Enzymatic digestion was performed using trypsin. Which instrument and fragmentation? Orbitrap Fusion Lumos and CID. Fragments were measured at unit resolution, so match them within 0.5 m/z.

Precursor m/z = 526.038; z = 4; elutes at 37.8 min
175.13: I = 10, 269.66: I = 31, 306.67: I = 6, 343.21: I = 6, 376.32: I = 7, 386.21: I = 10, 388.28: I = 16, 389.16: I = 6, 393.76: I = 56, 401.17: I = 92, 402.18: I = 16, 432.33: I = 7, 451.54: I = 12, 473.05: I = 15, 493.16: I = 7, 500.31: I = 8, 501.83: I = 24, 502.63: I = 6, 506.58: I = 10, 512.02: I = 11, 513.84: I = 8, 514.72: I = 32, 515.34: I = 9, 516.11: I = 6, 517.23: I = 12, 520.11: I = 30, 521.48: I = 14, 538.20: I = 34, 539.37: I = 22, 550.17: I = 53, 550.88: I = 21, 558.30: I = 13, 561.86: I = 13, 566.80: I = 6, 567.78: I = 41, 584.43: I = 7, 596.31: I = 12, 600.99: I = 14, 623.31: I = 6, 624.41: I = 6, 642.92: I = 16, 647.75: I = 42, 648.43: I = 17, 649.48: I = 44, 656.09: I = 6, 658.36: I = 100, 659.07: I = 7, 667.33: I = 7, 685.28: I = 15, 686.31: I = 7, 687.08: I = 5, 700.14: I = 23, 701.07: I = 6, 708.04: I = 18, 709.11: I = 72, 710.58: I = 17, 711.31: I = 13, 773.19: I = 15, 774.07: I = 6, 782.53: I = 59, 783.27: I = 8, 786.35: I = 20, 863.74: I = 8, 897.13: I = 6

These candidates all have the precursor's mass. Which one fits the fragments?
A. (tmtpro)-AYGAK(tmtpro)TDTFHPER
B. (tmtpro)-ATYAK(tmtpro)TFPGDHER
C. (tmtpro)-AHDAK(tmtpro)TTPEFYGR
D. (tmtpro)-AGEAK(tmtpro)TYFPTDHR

Choice A, (tmtpro)-AYGAK(tmtpro)TDTFHPER.

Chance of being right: 0.99
Interpreted peaks:
175.13  y1
269.66  y4++
343.21  y5++
376.32  b1
393.76  y6++
401.17  y3
402.18  y3 iso1
451.54  y7++
501.83  y8++
538.20  y4
550.17  b5++
567.78  b10+++
596.31  b3
600.99  b6++
649.48  b7-H2O++
658.36  b7++
685.28  y5
686.31  y5 iso1
709.11  b8++
782.53  b9++
786.35  y6